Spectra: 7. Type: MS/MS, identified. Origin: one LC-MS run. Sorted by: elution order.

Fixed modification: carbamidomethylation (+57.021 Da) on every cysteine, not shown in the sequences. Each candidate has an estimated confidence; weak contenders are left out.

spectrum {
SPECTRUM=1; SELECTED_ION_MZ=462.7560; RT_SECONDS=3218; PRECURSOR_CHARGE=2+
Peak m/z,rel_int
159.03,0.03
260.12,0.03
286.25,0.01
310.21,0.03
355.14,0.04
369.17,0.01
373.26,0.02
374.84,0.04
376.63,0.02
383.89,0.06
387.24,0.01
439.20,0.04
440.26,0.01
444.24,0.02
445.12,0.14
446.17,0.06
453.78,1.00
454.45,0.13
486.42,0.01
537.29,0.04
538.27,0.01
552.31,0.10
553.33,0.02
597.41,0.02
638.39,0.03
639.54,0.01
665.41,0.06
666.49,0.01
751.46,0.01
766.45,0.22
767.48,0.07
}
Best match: SATILEYK - almost certain, 99%
Monoisotopic mass: 923.4964 Da; Precursor error: +1.1 ppm; Backbone bonds with an ion: 5 of 7
Interpreted peaks: 159.03 [b2]; 260.12 [b3]; 310.21 [y2]; 355.14 [b4-H2O]; 373.26 [b4]; 374.84 [y6-H2O++]; 383.89 [y6++]; 439.20 [y3]; 440.26 [y3 M+1]; 453.78 [prec-H2O++]; 552.31 [y4]; 553.33 [y4 M+1]; 665.41 [y5]; 666.49 [y5 M+1]; 766.45 [y6]; 767.48 [y6 M+1]

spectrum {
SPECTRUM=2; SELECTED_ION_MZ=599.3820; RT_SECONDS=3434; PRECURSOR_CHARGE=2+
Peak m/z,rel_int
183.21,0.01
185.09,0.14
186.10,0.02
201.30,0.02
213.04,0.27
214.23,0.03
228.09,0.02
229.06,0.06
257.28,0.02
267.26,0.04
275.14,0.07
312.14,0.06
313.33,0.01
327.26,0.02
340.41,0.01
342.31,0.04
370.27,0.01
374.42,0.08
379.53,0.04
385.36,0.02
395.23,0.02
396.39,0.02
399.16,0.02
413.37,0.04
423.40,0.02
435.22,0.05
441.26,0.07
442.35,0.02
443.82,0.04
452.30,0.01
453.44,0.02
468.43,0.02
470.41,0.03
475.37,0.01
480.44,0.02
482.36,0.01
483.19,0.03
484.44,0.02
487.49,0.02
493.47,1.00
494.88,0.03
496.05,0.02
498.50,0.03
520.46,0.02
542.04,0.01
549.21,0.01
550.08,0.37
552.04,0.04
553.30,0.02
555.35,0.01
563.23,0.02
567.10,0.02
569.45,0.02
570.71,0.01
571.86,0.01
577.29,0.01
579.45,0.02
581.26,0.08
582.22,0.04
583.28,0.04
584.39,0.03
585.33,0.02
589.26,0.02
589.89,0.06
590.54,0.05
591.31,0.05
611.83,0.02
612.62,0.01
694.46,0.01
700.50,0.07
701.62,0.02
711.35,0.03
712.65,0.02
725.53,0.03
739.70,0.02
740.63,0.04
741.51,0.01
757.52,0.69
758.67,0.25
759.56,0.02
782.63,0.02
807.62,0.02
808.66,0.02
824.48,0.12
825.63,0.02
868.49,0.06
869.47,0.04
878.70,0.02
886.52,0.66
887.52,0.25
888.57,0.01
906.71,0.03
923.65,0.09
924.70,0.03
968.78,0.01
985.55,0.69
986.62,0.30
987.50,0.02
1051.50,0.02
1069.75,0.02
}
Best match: VLVEGVNIVKK - almost certain, 99%
Monoisotopic mass: 1196.7493 Da; Precursor error: +0.2 ppm; Backbone bonds with an ion: 8 of 10
Interpreted peaks: 185.09 [a2]; 213.04 [b2]; 275.14 [y2]; 312.14 [b3]; 374.42 [y3]; 413.37 [a4]; 441.26 [b4]; 442.35 [b4 M+1]; 443.82 [y8++]; 487.49 [y4]; 493.47 [y9++]; 550.08 [y10++]; 700.50 [y6]; 701.62 [y6 M+1]; 711.35 [b7]; 757.52 [y7]; 758.67 [y7 M+1]; 824.48 [b8]; 825.63 [b8 M+1]; 868.49 [y8-H2O]; 886.52 [y8]; 887.52 [y8 M+1]; 923.65 [b9]; 924.70 [b9 M+1]; 985.55 [y9]; 986.62 [y9 M+1]

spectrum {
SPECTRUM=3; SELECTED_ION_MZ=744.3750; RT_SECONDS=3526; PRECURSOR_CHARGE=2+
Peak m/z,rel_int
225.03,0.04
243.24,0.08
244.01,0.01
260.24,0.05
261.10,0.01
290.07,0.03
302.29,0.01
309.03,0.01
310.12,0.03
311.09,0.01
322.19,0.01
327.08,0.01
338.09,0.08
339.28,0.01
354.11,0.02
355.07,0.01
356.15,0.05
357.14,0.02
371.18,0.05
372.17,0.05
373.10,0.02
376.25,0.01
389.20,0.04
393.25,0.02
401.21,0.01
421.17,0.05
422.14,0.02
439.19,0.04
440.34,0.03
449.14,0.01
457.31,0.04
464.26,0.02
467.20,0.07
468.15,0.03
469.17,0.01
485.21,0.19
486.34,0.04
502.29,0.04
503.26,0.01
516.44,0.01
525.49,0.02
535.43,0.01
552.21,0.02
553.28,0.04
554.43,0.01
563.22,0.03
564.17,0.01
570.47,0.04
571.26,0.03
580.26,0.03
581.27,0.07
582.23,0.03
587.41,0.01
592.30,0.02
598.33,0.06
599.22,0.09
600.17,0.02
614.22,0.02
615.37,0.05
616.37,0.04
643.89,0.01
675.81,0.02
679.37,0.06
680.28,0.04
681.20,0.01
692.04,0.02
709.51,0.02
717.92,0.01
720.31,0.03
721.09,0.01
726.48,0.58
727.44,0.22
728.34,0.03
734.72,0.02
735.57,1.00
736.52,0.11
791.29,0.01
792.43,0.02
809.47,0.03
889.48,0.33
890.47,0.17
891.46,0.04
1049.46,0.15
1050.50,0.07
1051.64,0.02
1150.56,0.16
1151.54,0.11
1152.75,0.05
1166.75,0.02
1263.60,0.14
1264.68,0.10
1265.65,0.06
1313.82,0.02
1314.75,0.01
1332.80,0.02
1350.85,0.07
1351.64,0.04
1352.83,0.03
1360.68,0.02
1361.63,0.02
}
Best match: HSLTCPISQAAFR - almost certain, 99%
Monoisotopic mass: 1486.7351 Da; Precursor error: +0.2 ppm; Backbone bonds with an ion: 7 of 12
Interpreted peaks: 225.03 [b2]; 310.12 [a3]; 338.09 [b3]; 421.17 [b4-H2O]; 439.19 [b4]; 464.26 [y4]; 581.27 [b5-H2O]; 592.30 [y5]; 599.22 [b5]; 600.17 [b5 M+1]; 679.37 [y6]; 735.57 [prec-H2O++]; 809.47 [b7]; 889.48 [y8]; 890.47 [y8 M+1]; 1049.46 [y9]; 1050.50 [y9 M+1]; 1150.56 [y10]; 1151.54 [y10 M+1]; 1263.60 [y11]; 1264.68 [y11 M+1]

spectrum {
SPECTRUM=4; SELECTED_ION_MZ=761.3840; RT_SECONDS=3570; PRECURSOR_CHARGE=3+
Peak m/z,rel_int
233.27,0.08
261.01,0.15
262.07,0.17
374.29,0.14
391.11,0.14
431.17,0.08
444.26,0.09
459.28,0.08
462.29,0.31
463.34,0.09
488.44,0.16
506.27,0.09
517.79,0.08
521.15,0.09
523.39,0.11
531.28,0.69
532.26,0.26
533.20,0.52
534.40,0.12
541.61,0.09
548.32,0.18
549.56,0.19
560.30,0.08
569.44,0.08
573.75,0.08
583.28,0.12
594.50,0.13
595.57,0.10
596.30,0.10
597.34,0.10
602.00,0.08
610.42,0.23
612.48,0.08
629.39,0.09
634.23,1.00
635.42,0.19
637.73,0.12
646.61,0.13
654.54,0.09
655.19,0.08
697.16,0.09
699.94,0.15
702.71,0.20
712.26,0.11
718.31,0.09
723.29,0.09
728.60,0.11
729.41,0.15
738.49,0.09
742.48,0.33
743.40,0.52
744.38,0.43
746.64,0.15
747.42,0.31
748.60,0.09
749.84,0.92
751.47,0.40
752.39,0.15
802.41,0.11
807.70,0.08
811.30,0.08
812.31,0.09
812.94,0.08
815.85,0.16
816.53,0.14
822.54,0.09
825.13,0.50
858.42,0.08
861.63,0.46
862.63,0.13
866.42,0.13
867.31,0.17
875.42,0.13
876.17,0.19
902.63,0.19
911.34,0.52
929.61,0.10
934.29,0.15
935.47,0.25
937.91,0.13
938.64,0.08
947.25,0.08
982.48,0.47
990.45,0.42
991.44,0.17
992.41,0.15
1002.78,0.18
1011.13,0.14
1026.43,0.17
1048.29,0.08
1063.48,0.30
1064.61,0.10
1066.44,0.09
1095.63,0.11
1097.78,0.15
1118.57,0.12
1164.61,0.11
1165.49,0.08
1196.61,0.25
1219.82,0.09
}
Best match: LEHTINNLGATQENLTAAESR - almost certain, 99%
Monoisotopic mass: 2281.1299 Da; Precursor error: +0.1 ppm; Backbone bonds with an ion: 10 of 20
Interpreted peaks: 262.07 [y2]; 391.11 [y3]; 462.29 [y4]; 463.34 [y4 M+1]; 533.20 [y5]; 573.75 [b11-H2O++]; 610.42 [y11++]; 634.23 [y6]; 635.42 [y6 M+1]; 729.41 [y7-H2O]; 747.42 [y7]; 748.60 [y7 M+1]; 825.13 [b15++]; 875.42 [b16++]; 911.34 [b17++]; 935.47 [b8]; 990.45 [y9]; 991.44 [y9 M+1]; 1011.13 [b19++]; 1063.48 [b10]; 1064.61 [b10 M+1]; 1118.57 [y10]; 1164.61 [b11]; 1165.49 [b11 M+1]

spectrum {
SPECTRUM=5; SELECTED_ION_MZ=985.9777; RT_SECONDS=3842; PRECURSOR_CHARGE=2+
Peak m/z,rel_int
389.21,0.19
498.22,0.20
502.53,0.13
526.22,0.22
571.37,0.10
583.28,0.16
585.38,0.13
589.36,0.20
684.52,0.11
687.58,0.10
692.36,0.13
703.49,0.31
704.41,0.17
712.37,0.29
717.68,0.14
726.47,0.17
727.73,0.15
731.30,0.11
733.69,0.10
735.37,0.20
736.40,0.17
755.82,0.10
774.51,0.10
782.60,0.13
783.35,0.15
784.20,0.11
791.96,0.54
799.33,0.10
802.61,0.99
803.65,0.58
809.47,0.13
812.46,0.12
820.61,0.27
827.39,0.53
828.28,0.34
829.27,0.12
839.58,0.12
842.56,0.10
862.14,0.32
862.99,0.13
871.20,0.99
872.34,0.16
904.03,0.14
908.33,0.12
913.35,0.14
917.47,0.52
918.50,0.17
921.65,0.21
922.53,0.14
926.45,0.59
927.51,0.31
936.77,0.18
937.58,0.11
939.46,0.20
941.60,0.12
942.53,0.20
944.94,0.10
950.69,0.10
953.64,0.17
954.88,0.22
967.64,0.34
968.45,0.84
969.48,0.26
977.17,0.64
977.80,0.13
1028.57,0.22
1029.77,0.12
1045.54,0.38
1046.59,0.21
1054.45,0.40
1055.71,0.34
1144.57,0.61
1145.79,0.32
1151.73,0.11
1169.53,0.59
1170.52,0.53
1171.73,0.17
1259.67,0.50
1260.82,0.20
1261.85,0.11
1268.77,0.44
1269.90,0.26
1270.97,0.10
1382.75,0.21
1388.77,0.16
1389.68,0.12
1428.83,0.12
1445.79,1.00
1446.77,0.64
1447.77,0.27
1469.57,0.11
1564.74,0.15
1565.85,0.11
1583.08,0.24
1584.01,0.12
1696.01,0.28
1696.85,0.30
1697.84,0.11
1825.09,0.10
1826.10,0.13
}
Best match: VMTGHGEDVQDVNSLIEK - almost certain, 99%
Monoisotopic mass: 1969.9415 Da; Precursor error: -0.3 ppm; Backbone bonds with an ion: 14 of 17
Interpreted peaks: 389.21 [b4 or y3]; 498.22 [a5]; 502.53 [y4]; 526.22 [b5]; 571.37 [y5-H2O]; 583.28 [b6]; 589.36 [y5]; 703.49 [y6]; 704.41 [y6 M+1]; 712.37 [b7]; 791.96 [y14++ or b15++]; 799.33 [a8]; 802.61 [y7]; 803.65 [y7 M+1]; 809.47 [b8-H2O]; 820.61 [y15++]; 827.39 [b8]; 828.28 [b8 M+1]; 871.20 [y16++]; 917.47 [y8]; 918.50 [y8 M+1]; 926.45 [b9]; 927.51 [b9 M+1]; 936.77 [y17++]; 977.17 [prec-H2O++]; 1028.57 [y9-NH3]; 1045.54 [y9]; 1046.59 [y9 M+1]; 1054.45 [b10]; 1144.57 [y10]; 1169.53 [b11]; 1170.52 [b11 M+1]; 1259.67 [y11]; 1260.82 [y11 M+1]; 1268.77 [b12]; 1269.90 [b12 M+1]; 1382.75 [b13]; 1388.77 [y12]; 1389.68 [y12 M+1]; 1445.79 [y13]; 1446.77 [y13 M+1]; 1469.57 [b14]; 1564.74 [b15-H2O or y14-H2O]; 1696.01 [b16]; 1696.85 [b16 M+1]

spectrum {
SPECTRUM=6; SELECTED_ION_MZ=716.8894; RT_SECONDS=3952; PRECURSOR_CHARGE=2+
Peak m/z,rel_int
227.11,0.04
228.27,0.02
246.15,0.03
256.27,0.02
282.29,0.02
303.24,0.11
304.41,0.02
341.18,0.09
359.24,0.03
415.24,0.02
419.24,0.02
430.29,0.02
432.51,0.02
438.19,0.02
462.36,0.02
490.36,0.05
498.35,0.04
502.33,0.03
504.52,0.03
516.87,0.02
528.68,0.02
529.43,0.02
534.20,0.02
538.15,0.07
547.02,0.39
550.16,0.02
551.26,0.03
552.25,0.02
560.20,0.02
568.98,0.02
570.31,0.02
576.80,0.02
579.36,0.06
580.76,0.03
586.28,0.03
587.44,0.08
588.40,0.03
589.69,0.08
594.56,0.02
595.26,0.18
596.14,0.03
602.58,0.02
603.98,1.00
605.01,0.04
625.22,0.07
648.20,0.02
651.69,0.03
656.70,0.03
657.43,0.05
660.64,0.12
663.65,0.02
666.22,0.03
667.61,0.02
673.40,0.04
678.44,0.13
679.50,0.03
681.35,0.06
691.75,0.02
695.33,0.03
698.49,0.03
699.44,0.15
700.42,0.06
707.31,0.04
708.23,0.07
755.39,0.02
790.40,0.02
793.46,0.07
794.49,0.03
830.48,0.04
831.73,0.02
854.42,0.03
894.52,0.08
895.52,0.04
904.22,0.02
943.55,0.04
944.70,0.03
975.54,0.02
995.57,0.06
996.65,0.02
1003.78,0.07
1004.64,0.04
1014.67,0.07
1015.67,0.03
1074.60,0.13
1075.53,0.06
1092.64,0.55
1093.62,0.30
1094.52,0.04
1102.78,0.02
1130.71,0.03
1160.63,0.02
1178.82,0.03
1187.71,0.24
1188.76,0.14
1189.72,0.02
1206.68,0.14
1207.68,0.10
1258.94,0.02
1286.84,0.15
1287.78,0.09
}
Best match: IINPTTDVFEKR - highly likely, 90%
Monoisotopic mass: 1431.7722 Da; Precursor error: -5.5 ppm; Backbone bonds with an ion: 9 of 11
Interpreted peaks: 303.24 [y2]; 341.18 [b3]; 498.35 [y8++]; 547.02 [y9++]; 579.36 [y4]; 603.98 [y10++]; 660.64 [y11++]; 678.44 [y5]; 679.50 [y5 M+1]; 755.39 [b7]; 793.46 [y6]; 794.49 [y6 M+1]; 854.42 [b8]; 894.52 [y7]; 895.52 [y7 M+1]; 995.57 [y8]; 996.65 [y8 M+1]; 1074.60 [y9-H2O]; 1092.64 [y9]; 1093.62 [y9 M+1]; 1130.71 [b10]; 1206.68 [y10]; 1207.68 [y10 M+1]

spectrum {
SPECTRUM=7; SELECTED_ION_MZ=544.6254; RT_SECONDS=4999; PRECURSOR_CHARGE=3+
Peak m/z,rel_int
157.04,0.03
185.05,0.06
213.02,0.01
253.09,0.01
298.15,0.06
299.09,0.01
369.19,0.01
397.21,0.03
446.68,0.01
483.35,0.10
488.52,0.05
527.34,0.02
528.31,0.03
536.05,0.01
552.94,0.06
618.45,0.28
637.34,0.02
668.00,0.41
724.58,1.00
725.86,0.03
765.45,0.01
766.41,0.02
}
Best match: AILVMPDTMSLERR - highly likely, 90%
Monoisotopic mass: 1630.8535 Da; Precursor error: +0.5 ppm; Backbone bonds with an ion: 4 of 13
Interpreted peaks: 185.05 [b2]; 298.15 [b3]; 397.21 [b4]; 483.35 [y12+++]; 528.31 [b5]; 552.94 [y9++]; 618.45 [y10++]; 668.00 [y11++]; 724.58 [y12++]

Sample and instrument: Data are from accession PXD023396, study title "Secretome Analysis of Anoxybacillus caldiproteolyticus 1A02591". The sample was sourced from Thermaerobacillus caldiproteolyticus. The sample: strain: 1A02591; material: culture supernatant (secretome); medium: casein medium (0.3% casein, 0.2% yeast extract, artificial seawater, pH 7.5); time: 12 h growth at 55°C; extract: TCA/acetone precipitated proteins, trypsin digest; genome: JAEILW000000000. Digested with trypsin. MS instrument: LTQ Orbitrap Elite | fragmentation: CID. Low-resolution MS/MS; allow 0.5 m/z on fragment masses.